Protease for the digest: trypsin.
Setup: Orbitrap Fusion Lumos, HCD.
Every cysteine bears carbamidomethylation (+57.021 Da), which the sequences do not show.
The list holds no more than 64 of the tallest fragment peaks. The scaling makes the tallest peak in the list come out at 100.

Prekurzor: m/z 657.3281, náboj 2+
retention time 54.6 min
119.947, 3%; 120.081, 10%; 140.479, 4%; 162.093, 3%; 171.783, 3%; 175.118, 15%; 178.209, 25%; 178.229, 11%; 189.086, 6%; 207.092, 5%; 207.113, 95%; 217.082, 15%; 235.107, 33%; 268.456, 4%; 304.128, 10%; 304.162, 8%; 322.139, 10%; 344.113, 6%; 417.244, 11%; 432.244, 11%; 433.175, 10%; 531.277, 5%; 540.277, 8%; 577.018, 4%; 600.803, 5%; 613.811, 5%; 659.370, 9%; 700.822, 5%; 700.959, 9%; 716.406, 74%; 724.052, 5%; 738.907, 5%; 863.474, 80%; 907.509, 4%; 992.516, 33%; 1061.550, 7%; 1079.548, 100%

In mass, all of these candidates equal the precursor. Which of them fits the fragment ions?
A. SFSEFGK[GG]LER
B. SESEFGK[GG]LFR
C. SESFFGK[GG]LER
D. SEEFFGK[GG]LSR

A fits best.

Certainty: secure
Annotation: Imm-F at 120.081, y1 at 175.118, internal-SE-CO at 189.086, a2 at 207.113, internal-SE at 217.082, b2 at 235.107, b3-H2O at 304.128, y2 at 304.162, b3 at 322.139, y3 at 417.244, y6^2 at 432.244, b4-H2O at 433.175, y8-H2O^2 at 531.277, y8^2 at 540.277, y9^2 at 613.811, y5 at 716.406, y6 at 863.474, y7 at 992.516, y8 at 1079.548